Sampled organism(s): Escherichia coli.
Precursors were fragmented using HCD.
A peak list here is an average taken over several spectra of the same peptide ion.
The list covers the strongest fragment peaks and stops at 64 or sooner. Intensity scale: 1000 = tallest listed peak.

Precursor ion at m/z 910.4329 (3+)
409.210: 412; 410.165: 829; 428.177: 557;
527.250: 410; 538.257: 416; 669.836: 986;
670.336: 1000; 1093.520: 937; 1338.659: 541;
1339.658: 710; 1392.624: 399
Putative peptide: ESGATVFAYHVNDPERYGVVEFDK
Confidence in the match: 0.60
Annotated peaks: 409.210 [y3+] | 428.177 [b5-H2O+] | 527.250 [b6-H2O+] | 538.257 [y4+] | 669.836 [y11++] | 670.336 [y11++ M+1] | 1338.659 [y11+] | 1339.658 [y11+ M+1]